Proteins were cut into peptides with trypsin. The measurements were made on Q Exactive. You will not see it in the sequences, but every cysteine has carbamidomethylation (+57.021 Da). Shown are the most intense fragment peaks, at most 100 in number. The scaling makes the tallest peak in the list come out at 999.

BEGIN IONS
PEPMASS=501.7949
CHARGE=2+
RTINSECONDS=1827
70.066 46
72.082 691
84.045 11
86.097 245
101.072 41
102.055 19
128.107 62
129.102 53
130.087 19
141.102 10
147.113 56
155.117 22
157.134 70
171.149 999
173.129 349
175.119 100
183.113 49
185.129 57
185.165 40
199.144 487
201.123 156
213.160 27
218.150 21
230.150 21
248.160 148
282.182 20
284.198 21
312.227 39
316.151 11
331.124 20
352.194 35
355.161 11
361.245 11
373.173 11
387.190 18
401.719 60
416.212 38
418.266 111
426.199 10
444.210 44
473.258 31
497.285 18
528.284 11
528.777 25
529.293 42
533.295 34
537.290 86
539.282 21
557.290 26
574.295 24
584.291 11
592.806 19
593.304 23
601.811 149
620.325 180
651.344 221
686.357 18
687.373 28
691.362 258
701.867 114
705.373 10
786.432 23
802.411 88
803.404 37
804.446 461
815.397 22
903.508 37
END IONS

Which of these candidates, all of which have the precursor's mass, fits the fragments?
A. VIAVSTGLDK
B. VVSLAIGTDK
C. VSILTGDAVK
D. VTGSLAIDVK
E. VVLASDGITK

It's E: VVLASDGITK. Number of matched b and y ions: 6 for A, 5 for B, 2 for C, 4 for D and 11 for E.

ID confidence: 99%
Marked peaks:
72.082,V immonium
86.097,L/I immonium
129.102,y1-H2O
130.087,y1-NH3
147.113,y1
157.134,int LA-CO
171.149,a2
185.129,int LA
185.165,int VL-CO
199.144,b2
213.160,int VL
230.150,y2-H2O
248.160,y2
284.198,int VLA
312.227,b3
331.124,int ASDG
361.245,y3
373.173,int SDGI
387.190,int LASD
418.266,y4
533.295,y5
620.325,y6
691.362,y7
786.432,y8-H2O
804.446,y8
903.508,y9